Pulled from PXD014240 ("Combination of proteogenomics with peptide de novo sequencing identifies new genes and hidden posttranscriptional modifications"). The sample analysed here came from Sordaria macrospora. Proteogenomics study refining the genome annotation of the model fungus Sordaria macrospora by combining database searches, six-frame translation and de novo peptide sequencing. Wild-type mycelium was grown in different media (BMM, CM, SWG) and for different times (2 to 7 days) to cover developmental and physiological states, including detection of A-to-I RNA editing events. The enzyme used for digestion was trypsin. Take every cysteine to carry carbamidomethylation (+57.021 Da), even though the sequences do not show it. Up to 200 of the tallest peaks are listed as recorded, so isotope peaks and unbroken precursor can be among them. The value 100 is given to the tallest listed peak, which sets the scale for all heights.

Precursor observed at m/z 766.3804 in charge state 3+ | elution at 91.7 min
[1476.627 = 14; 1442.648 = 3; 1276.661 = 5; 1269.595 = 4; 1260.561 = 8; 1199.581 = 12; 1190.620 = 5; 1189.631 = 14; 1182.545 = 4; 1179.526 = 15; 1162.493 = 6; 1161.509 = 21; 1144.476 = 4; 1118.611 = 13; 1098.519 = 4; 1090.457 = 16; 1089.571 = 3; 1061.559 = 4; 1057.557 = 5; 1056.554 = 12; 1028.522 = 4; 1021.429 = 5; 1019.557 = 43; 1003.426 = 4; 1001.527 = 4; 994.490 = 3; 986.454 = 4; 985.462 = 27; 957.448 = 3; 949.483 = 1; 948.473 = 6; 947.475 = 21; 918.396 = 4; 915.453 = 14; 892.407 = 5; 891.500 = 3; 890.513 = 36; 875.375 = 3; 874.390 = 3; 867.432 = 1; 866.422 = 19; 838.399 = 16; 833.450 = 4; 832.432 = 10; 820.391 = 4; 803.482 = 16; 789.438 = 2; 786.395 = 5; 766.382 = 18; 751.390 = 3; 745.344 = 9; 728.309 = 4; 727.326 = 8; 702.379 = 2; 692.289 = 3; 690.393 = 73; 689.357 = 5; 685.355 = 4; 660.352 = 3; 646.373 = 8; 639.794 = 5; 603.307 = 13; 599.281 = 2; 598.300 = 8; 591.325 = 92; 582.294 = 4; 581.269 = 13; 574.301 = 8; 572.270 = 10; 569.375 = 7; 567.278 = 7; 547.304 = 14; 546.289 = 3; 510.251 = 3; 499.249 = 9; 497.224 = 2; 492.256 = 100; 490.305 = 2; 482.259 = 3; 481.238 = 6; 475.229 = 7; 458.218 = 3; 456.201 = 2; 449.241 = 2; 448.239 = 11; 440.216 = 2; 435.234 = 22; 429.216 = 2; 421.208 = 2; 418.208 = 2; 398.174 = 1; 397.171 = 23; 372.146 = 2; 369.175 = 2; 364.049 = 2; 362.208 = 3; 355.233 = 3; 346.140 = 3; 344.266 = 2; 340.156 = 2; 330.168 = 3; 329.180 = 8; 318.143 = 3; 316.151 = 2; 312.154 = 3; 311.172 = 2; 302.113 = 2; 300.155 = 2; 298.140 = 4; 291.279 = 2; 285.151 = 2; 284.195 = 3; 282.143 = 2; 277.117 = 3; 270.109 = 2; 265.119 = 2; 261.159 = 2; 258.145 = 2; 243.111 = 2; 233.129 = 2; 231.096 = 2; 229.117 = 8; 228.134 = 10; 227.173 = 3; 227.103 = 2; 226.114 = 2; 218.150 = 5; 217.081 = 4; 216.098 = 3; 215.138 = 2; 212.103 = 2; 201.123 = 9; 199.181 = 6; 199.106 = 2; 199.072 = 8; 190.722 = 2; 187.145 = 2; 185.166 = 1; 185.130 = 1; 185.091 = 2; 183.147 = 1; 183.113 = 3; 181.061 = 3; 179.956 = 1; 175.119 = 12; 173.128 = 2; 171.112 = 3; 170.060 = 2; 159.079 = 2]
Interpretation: LNTEGTEFESAVESLVVGPYR
Est. probability: 99%
PTMs: none
Molecular formula: C101H157N25O36
Bonds covered: 15 of 20
Taxon: Sordaria macrospora
Neutral mass: 2296.119 Da
Order taken from the database: L1-N2, G5-E7, S10-A11, P19-Y20
Annotated peaks:
y1: 175.119
y3: 435.234
y4: 492.256
y5: 591.325
y6: 690.393
y7: 803.482
y8: 890.513
y9: 1019.557
y10: 1118.611
b2: 228.134
b3: 329.180
b4: 458.218
b7: 745.344
b8: 892.407
b9: 1021.429
b11: 1179.526
y3-NH3: 418.208
y4-NH3: 475.229
y5-NH3: 574.301
y9-H2O: 1001.527
y15-H2O²⁺: 832.432
b3-H2O: 311.172
b3-NH3: 312.154
b4-H2O: 440.216
b7-H2O: 727.326
b7-NH3: 728.309
b8-H2O: 874.390
b8-NH3: 875.375
b9-H2O: 1003.426
b10-H2O: 1090.457
b11-H2O: 1161.509
b11-NH3: 1162.493
b12-H2O: 1260.561
b14-H2O: 1476.627
prec³⁺: 766.382
int(AV): 171.112
int(SL-CO): 173.128
int(SL-H2O): 183.113
int(ES-H2O): 199.072
int(SL): 201.123
int(NT): 216.098
int(ES): 217.081
int(VE): 229.117
int(TE): 231.096
int(SAV): 258.145
int(EF): 277.117
int(AVE-H2O): 282.143
int(VES-H2O): 298.140
int(AVE): 300.155
int(VES): 316.151
int(GPY): 318.143
int(ESL): 330.168
Probably mixed in: KGVPPEDDFLGNLETLFYDK, charge 3, m/z 766.38; its peaks: y4 572.270, y5 685.355, b8 838.399, b9 985.462